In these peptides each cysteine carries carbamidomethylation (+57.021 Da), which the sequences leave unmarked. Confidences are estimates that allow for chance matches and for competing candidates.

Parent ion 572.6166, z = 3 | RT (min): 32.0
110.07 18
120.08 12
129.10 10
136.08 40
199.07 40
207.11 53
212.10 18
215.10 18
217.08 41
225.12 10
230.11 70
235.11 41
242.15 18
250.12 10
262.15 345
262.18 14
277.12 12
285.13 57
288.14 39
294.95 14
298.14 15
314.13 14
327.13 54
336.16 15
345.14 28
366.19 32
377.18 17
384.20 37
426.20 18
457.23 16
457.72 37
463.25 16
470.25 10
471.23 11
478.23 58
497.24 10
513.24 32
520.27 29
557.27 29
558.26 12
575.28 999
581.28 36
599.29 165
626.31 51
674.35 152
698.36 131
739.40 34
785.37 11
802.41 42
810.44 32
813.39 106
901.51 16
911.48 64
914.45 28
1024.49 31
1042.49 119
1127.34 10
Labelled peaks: y2 +SR (262.15), y3 +D (377.18), y4 +T (478.23), y5 +P (575.28), y5^2+ (288.14), y6 +V (674.35), y7 +Q (802.41), b2 +HF (285.13), b3 +V (384.20), b4 +S (471.23), b5 +Q (599.29), b6 +V (698.36), b7 +D (813.39), b8 +T (914.45), b8^2+ (457.72), b9 +Q (1042.49), y5-H2O (557.27), y7-NH3 (785.37), b3-H2O (366.19), b5-H2O (581.28), b9-H2O (1024.49), b9-NH3^2+ (513.24), int. DT-H2O (199.07), int. TQ-H2O (212.10), int. VD (215.10), int. DT (217.08), int. TQ (230.11), int. PTD (314.13), int. DTQ-H2O (327.13), int. DTQ (345.14), imm. H (110.07), imm. F (120.08)
Candidates: {"HFVSQVDTQVPTDSR": 0.99}
Mods: none; Precursor error: +0.3 ppm; Share of listed intensity explained: 83%; Bonds covered: 12 of 14; Protein's organism: Homo sapiens; Stretches of unproven order: H1-F2, S14-R15

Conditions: Source organism: Homo sapiens. These are HCD spectra.